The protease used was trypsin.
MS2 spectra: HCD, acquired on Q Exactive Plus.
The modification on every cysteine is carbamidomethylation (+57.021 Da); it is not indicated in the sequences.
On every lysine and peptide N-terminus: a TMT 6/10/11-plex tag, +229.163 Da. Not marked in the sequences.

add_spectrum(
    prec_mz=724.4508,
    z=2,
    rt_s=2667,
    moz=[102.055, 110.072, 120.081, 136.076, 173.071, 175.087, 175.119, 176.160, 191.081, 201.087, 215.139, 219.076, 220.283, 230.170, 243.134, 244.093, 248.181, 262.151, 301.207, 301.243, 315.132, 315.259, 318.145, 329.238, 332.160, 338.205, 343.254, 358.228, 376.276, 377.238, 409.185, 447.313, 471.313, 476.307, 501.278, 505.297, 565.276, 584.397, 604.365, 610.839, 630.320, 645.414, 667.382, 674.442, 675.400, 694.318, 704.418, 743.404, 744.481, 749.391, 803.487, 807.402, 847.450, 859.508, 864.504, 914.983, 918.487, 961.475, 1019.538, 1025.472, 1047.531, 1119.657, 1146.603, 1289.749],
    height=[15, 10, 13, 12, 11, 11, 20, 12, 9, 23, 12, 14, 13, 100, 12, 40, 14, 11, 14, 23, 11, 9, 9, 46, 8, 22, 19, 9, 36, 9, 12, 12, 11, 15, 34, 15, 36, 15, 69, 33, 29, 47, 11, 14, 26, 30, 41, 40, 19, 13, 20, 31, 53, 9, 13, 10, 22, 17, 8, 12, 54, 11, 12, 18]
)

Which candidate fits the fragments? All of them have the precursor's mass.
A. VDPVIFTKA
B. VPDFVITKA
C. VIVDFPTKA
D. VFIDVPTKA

D.

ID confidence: 0.99
Peak identities:
imm F 120.081
cleaved tag 230.170
a1 301.243
b1 329.238
y2 447.313
b2 476.307
y4 645.414
b4 704.418
y5 744.481
b5 803.487
y6 859.508
y8 1119.657